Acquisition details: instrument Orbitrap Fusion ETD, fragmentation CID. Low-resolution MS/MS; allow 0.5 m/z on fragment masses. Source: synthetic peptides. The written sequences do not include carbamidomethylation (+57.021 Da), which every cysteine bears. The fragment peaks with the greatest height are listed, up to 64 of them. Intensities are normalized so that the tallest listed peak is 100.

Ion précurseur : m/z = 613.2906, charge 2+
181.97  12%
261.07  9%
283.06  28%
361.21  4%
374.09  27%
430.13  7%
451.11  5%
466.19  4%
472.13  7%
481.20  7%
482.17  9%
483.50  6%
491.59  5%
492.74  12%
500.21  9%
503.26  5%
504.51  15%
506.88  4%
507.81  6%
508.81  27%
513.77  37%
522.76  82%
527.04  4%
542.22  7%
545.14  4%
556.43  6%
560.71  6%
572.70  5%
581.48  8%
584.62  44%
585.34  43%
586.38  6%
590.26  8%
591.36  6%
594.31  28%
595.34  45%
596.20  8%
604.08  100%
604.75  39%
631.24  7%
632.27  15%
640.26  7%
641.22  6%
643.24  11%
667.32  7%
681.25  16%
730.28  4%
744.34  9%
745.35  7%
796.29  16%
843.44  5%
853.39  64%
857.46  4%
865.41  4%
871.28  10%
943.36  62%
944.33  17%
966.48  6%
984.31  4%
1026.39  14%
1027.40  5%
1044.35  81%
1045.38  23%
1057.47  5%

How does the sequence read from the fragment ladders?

Precursor m/z = 613.2906, charge = 2+, neutral mass = 1224.567 Da.

y-ion series, C-terminus onward, starting at 19.018 (water plus a proton):
y1 181.97: +162.95 = Y
y2 283.06: +101.09 = T
y3 430.13: +147.07 = F
y4 545.14: +115.01 = D
y5 632.27: +87.13 = S
Last y ion to MH+: 593.30 = a stretch of undetermined residues

b series, read from the N-terminus, beginning at a proton (1.007):
b? 481.20: +480.19 = a stretch of undetermined residues
b? 594.31: +113.11 = L/I
b? 681.25: +86.94 = S
b? 796.29: +115.04 = D
b? 943.36: +147.07 = F
b? 1044.35: +100.99 = T
MH+ minus water minus the last b ion: 163.21 = Y

Sequence with mass gaps: {480.19}LSDFTY. L stands for leucine or isoleucine, which have the same mass.

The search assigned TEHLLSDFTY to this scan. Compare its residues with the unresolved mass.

TEHL weighs 480.233, for the gap of 480.19.
Calculated mass 1224.566 Da; observed 1224.567 Da.

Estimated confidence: 0.99
Assigned peaks:
181.97: y1
283.06: y2
430.13: y3
481.20: b4
522.76: b9²⁺
527.04: y4-H2O
545.14: y4
594.31: b5
604.08: precursor-H2O²⁺
632.27: y5
681.25: b6
796.29: b7
943.36: b8
944.33: b8 M+1
1026.39: b9-H2O
1027.40: b9-H2O M+1
1044.35: b9
1045.38: b9 M+1